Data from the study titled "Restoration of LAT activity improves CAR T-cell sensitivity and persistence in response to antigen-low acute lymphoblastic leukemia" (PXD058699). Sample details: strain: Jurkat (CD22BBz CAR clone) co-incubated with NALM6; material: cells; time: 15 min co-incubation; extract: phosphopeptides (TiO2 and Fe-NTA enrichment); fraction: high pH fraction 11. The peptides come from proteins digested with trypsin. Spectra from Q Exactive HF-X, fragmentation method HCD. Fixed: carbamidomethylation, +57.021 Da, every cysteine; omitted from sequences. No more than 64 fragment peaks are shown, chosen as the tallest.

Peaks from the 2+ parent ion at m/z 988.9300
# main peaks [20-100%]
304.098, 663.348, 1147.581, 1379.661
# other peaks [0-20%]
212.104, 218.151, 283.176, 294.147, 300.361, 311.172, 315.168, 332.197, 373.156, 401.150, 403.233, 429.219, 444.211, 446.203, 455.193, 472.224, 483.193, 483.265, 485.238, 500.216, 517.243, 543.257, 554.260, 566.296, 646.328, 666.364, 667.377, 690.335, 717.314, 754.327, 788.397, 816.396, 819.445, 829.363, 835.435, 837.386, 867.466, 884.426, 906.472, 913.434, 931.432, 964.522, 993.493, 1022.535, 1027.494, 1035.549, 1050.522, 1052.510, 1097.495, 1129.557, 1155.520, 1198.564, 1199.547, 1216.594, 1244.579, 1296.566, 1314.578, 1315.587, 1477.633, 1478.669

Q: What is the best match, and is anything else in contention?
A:
1. (+42.01)-M(+15.99)NPVYS(+79.97)PGSSGVPYANAK (prob. 0.99)

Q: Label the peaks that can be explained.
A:
212.104	NP internal
218.151	y2
304.098	b2
311.172	NPV internal
315.168	y3-NH3
332.197	y3
373.156	a3
401.150	b3
403.233	y4
446.203	PYAN internal
472.224	a4
483.193	b4-NH3
485.238	PGSSGV internal
500.216	b4
517.243	PYANA internal
566.296	y5
646.328	y6-NH3
663.348	y6
690.335	y14-H3PO4^2+
788.397	y16-H3PO4^2+
819.445	y8
829.363	b7-H3PO4
837.386	y16^2+
906.472	y9
993.493	y10
1050.522	y11
1129.557	y12-H2O
1147.581	y12
1216.594	y13-H3PO4
1296.566	y13-H2O
1314.578	y13
1315.587	y13 13C
1379.661	y14-H3PO4
1477.633	y14

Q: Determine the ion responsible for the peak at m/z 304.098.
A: m/z 304.098 is due to b2, that is, the first 2 residues (MN), charge 1+.

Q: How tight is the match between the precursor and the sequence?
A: m/z (calc) = 988.9266; error = +3.4 ppm.

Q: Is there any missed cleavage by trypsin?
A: None present.